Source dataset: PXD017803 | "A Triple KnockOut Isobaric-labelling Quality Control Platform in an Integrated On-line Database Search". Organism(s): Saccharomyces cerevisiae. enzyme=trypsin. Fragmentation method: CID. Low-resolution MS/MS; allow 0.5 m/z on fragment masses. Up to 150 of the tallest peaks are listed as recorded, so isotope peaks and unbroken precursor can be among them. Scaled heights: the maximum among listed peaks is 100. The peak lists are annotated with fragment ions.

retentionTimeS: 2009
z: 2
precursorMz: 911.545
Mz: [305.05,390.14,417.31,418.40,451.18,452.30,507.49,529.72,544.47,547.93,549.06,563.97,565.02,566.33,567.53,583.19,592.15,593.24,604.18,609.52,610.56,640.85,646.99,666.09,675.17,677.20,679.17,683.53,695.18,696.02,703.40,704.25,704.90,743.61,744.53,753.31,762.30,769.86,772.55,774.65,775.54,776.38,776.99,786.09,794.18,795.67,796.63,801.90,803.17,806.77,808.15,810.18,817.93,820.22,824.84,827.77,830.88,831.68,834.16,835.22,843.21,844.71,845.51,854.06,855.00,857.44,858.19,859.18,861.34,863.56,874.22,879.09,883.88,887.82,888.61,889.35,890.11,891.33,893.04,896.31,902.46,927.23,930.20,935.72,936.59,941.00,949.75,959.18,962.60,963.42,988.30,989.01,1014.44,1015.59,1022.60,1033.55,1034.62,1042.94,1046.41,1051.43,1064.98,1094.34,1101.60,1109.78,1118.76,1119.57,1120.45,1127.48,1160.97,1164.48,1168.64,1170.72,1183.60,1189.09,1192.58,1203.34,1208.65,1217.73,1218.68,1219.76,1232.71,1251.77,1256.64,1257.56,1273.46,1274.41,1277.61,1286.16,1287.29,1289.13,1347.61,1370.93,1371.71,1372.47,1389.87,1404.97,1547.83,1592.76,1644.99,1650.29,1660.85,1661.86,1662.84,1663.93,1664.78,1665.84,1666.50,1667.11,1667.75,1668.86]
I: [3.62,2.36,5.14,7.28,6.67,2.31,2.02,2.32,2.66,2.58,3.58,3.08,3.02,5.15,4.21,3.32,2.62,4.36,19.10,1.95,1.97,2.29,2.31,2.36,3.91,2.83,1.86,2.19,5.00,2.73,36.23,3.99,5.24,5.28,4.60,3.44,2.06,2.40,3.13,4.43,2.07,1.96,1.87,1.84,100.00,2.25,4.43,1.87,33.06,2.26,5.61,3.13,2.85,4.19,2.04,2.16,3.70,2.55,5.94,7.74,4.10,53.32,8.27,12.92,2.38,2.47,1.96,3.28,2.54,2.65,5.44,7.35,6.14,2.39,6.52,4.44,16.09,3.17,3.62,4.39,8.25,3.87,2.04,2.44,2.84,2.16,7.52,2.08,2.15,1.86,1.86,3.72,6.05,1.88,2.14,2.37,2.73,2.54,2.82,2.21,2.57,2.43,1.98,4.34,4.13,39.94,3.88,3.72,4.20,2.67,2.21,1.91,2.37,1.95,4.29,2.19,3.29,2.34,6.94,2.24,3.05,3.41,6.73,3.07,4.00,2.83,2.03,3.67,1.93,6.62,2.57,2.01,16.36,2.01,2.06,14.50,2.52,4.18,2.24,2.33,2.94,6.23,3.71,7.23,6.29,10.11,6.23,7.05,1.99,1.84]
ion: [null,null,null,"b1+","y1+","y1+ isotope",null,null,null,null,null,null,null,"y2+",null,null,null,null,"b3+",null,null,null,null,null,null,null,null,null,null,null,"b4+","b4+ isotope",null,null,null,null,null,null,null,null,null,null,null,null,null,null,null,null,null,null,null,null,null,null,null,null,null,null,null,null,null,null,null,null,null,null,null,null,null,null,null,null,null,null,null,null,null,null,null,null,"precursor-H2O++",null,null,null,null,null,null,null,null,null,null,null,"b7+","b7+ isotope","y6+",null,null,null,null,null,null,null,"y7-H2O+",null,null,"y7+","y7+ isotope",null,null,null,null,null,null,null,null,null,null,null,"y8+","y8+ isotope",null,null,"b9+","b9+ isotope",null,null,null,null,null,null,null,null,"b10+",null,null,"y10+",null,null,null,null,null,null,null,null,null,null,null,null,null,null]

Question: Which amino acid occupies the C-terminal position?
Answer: K (lysine).

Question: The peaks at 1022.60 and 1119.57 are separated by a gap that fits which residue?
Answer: The gap amounts to 96.97; the matching residue is proline (P) at residue mass 97.05.

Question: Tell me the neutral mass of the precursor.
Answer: 1821.075 Da, from (m/z − 1.00728) × 2.

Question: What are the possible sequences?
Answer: (+304.21)-LGEVPLTLEDK(+304.21)
Chance of being right: 0.99

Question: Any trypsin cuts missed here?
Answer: No missed cleavages.

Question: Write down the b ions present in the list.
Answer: b1, b3, b4, b7, b9 and b10.

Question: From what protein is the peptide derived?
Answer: CTP synthase 2 (URA8, P38627), residues 270 to 280.

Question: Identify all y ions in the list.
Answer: y1, y2, y6, y7, y8 and y10.